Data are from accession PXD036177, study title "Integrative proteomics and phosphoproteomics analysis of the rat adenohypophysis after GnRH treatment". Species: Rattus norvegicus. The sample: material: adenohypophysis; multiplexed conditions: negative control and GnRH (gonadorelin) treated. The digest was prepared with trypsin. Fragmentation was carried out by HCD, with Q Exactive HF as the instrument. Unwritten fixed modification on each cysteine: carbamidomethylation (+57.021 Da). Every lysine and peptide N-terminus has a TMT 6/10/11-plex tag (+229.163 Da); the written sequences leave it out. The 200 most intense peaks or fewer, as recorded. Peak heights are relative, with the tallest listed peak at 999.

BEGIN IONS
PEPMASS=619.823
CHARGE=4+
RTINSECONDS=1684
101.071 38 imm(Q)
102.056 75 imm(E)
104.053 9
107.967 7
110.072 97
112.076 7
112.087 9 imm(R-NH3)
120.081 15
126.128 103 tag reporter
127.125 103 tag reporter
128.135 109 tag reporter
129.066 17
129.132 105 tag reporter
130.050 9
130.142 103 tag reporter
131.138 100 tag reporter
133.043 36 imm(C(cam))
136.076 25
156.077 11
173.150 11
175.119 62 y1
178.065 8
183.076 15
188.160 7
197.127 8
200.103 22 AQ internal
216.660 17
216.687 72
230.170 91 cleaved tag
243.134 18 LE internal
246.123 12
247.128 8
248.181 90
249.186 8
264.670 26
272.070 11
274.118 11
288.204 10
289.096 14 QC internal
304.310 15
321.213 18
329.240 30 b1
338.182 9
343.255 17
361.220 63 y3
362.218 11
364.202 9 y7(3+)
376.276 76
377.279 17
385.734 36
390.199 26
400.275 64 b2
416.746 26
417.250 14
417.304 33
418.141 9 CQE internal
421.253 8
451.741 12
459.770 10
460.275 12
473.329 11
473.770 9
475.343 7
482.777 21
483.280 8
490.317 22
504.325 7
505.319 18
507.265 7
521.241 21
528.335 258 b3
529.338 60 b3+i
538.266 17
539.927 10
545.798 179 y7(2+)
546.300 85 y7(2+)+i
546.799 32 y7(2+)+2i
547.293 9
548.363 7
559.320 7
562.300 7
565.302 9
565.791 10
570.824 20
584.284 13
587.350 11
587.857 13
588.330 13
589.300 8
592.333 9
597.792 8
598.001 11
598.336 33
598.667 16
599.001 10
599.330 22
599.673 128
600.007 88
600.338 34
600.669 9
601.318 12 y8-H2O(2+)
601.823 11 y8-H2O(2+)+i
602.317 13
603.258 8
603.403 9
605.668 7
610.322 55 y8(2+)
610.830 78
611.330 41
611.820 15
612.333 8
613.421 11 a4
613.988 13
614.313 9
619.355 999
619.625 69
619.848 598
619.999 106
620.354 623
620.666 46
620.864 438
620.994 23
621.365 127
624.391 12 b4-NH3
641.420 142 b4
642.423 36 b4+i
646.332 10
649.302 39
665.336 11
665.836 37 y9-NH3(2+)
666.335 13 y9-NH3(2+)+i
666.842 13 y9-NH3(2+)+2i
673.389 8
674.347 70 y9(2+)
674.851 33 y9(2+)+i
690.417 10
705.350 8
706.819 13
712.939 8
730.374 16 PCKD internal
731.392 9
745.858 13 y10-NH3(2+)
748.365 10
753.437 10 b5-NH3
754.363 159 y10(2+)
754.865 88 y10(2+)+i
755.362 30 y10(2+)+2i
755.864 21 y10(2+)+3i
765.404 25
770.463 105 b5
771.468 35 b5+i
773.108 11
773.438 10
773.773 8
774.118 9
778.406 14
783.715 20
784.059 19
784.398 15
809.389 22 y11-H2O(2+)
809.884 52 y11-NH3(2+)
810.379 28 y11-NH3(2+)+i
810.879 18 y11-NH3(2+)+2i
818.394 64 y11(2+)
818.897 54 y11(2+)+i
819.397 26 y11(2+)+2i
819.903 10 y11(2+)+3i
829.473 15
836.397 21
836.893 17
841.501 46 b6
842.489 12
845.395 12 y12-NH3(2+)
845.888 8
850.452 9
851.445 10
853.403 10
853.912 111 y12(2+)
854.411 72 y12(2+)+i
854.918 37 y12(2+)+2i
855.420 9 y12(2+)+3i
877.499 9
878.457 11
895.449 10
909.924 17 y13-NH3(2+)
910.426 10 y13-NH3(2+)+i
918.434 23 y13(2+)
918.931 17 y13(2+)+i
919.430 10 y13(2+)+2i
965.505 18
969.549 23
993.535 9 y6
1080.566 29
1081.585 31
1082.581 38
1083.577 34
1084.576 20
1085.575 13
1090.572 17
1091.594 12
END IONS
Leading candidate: VAQLEAQCQEPCKDSVR (almost certain)
Molecular formula: C97[13C]8H176N28[15N]2O34S2
Monoisotopic mass: 2475.2616 Da
Matched intensity: 38%
Backbone bonds with an ion: 13 of 16
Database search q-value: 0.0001
Species: Rattus norvegicus